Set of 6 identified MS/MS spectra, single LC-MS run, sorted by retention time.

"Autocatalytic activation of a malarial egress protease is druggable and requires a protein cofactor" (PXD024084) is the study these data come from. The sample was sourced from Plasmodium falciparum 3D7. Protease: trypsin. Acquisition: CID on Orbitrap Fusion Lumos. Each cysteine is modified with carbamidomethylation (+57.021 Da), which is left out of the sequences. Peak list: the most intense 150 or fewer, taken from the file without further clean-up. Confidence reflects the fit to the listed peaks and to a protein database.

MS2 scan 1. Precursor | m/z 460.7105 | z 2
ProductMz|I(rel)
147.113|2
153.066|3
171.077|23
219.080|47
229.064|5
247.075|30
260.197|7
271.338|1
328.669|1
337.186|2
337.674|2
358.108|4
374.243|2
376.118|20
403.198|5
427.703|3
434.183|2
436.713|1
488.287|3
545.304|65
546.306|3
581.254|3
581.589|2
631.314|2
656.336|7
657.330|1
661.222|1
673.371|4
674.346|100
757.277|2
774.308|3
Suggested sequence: DMQ[Deamidated]GNNIK
Match confidence: confident
Other contenders: n/a
Bond coverage: 7 of 7 | Stretches of unproven order: none
Assigned peaks: 147.113 is y1, 219.080 is a2, 229.064 is b2-H2O, 247.075 is b2, 260.197 is y2, 337.674 is y6²⁺, 358.108 is b3-H2O, 374.243 is y3, 376.118 is b3, 403.198 is y7²⁺, 488.287 is y4, 545.304 is y5, 546.306 is y5+i, 657.330 is y6-NH3, 661.222 is b6, 674.346 is y6, 757.277 is b7-NH3, 774.308 is b7

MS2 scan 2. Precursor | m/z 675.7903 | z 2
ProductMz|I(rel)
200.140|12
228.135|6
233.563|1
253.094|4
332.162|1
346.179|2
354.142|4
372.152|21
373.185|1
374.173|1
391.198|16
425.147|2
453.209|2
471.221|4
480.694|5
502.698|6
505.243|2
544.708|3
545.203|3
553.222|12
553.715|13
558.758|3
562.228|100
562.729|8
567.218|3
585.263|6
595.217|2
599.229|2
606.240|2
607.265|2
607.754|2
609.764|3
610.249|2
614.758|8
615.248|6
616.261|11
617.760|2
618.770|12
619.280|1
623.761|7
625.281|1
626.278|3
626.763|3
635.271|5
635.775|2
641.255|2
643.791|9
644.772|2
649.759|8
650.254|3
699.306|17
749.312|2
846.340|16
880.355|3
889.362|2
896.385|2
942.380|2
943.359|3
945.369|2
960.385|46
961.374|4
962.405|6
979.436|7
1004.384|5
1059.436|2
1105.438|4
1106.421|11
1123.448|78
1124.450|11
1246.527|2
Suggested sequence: NIYNM[Oxidation]NNVHDT
Match confidence: confident
Other contenders: n/a
Bond coverage: 9 of 10 | Stretches of unproven order: H9-D10
Assigned peaks: 200.140 is a2, 228.135 is b2, 253.094 is HD internal, 354.142 is y3-H2O, 372.152 is y3, 373.185 is b3-H2O, 374.173 is b3-NH3, 391.198 is b3, 425.147 is YNM[Oxidation] internal, 453.209 is y4-H2O, 471.221 is y4, 480.694 is y8²⁺, 505.243 is b4, 553.222 is y9-H2O²⁺, 553.715 is y9-NH3²⁺, 562.228 is y9²⁺, 562.729 is y9²⁺+i, 585.263 is y5, 607.754 is b10-NH3²⁺, 609.764 is y10-H2O²⁺, 610.249 is y10-NH3²⁺, 616.261 is b10²⁺, 618.770 is y10²⁺, 643.791 is parent-CH4SO²⁺, 699.306 is y6, 846.340 is y7, 880.355 is b7, 896.385 is y8-CH4SO, 942.380 is y8-H2O, 943.359 is y8-NH3, 960.385 is y8, 962.405 is b8-NH3, 979.436 is b8, 1105.438 is y9-H2O, 1106.421 is y9-NH3, 1123.448 is y9, 1124.450 is y9+i

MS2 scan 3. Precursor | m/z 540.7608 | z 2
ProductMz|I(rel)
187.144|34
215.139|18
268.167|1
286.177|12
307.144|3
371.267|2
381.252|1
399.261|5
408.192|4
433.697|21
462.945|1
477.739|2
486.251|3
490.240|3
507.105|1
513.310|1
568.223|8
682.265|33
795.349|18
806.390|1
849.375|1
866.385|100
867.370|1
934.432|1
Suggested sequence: TIALNCTCK
Match confidence: confident
Other contenders: n/a
Bond coverage: 7 of 8 | Stretches of unproven order: C8-K9
Assigned peaks: 187.144 is a2, 215.139 is b2, 268.167 is b3-H2O, 286.177 is b3, 307.144 is y2, 371.267 is a4, 381.252 is b4-H2O, 399.261 is b4, 408.192 is y3, 433.697 is y7²⁺, 490.240 is y8²⁺, 568.223 is y4, 682.265 is y5, 795.349 is y6, 866.385 is y7

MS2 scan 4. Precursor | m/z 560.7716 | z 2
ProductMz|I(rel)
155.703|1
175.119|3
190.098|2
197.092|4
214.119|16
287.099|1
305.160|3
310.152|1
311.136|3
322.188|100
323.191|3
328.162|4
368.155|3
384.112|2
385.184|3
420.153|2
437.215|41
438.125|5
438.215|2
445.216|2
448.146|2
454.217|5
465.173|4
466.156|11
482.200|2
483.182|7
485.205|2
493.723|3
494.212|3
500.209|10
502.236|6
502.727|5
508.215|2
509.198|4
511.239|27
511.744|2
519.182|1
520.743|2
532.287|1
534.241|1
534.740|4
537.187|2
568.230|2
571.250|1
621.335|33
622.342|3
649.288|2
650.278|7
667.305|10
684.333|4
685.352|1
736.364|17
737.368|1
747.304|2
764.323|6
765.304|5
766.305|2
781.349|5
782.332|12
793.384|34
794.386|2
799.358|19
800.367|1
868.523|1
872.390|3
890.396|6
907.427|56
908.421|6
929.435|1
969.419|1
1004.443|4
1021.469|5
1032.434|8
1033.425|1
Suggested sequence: VNNGDALDFR
Match confidence: confident
Other contenders: n/a
Bond coverage: 9 of 9 | Stretches of unproven order: none
Assigned peaks: 175.119 is y1, 197.092 is b2-NH3, 214.119 is b2, 287.099 is NGD internal, 305.160 is y2-NH3, 310.152 is b3-H2O, 311.136 is b3-NH3, 322.188 is y2, 323.191 is y2+i, 328.162 is b3, 368.155 is b4-NH3, 385.184 is b4, 437.215 is y3, 438.215 is y3+i, 445.216 is y8-H2O²⁺, 454.217 is y8²⁺, 482.200 is b5-H2O, 483.182 is b5-NH3, 500.209 is b5, 502.236 is y9-H2O²⁺, 502.727 is y9-NH3²⁺, 511.239 is y9²⁺, 511.744 is y9²⁺+i, 532.287 is y4-H2O, 571.250 is b6, 621.335 is y5, 622.342 is y5+i, 667.305 is b7-NH3, 684.333 is b7, 736.364 is y6, 737.368 is y6+i, 781.349 is b8-H2O, 782.332 is b8-NH3, 793.384 is y7, 794.386 is y7+i, 799.358 is b8, 800.367 is b8+i, 890.396 is y8-NH3, 907.427 is y8, 1004.443 is y9-NH3, 1021.469 is y9

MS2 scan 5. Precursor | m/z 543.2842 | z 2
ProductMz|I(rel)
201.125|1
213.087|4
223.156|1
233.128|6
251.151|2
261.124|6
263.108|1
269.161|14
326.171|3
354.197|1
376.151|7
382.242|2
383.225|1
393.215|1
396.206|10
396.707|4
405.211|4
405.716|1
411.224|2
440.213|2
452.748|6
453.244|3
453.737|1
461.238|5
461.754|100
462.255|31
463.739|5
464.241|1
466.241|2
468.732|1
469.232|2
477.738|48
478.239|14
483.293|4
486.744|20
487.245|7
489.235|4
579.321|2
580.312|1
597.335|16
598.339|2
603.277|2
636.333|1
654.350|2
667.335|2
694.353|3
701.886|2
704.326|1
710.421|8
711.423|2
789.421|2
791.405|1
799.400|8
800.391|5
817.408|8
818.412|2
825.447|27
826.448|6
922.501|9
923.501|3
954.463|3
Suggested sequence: YPDINTIHI
Match confidence: confident
Other contenders: n/a
Bond coverage: 8 of 8 | Stretches of unproven order: none
Assigned peaks: 213.087 is PD internal, 233.128 is a2, 251.151 is y2-H2O, 261.124 is b2, 269.161 is y2, 326.171 is PDI internal, 376.151 is b3, 382.242 is y3, 440.213 is PDIN internal, 452.748 is y8-H2O²⁺, 461.238 is a4, 461.754 is y8²⁺, 462.255 is y8²⁺+i, 466.241 is NTIH internal, 468.732 is b8-H2O²⁺, 469.232 is b8-H2O²⁺+i, 477.738 is b8²⁺, 478.239 is b8²⁺+i, 483.293 is y4, 489.235 is b4, 579.321 is y5-H2O, 580.312 is y5-NH3, 597.335 is y5, 598.339 is y5+i, 603.277 is b5, 654.350 is PDINTI internal, 704.326 is b6, 710.421 is y6, 711.423 is y6+i, 799.400 is b7-H2O, 817.408 is b7, 818.412 is b7+i, 825.447 is y7, 826.448 is y7+i, 922.501 is y8, 923.501 is y8+i, 954.463 is b8

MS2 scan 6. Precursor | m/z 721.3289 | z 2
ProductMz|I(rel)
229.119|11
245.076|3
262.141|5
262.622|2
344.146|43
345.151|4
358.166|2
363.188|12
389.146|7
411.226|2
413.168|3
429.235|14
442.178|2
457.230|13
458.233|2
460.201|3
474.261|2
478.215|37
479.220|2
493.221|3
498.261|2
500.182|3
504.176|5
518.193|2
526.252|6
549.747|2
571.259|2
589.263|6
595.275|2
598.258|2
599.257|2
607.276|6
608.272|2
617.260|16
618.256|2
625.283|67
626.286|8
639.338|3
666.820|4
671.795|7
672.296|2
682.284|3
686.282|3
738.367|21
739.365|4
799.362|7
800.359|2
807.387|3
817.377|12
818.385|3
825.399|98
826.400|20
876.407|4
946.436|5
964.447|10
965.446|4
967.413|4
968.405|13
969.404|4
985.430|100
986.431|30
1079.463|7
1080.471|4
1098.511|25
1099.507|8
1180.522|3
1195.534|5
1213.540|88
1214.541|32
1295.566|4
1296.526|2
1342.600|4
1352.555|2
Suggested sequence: VEDLCSLFDTDK
Match confidence: confident
Other contenders: n/a
Bond coverage: 10 of 11 | Stretches of unproven order: D11-K12
Assigned peaks: 229.119 is b2, 245.076 is ED internal, 262.141 is y2, 344.146 is b3, 345.151 is b3+i, 363.188 is y3, 389.146 is DLC internal, 429.235 is a4, 457.230 is b4, 458.233 is b4+i, 460.201 is y4-H2O, 478.215 is y4, 479.220 is y4+i, 493.221 is y8²⁺, 518.193 is EDLC internal, 589.263 is a5, 607.276 is y10²⁺, 617.260 is b5, 625.283 is y5, 626.286 is y5+i, 671.795 is y11²⁺, 672.296 is y11²⁺+i, 686.282 is b6-H2O, 738.367 is y6, 739.365 is y6+i, 799.362 is b7-H2O, 800.359 is b7-H2O+i, 807.387 is y7-H2O, 817.377 is b7, 818.385 is b7+i, 825.399 is y7, 826.400 is y7+i, 946.436 is b8-H2O, 964.447 is b8, 965.446 is b8+i, 967.413 is y8-H2O, 968.405 is y8-NH3, 969.404 is y8-NH3+i, 985.430 is y8, 986.431 is y8+i, 1079.463 is b9, 1080.471 is b9+i, 1098.511 is y9, 1099.507 is y9+i, 1180.522 is b10, 1195.534 is y10-H2O, 1213.540 is y10, 1214.541 is y10+i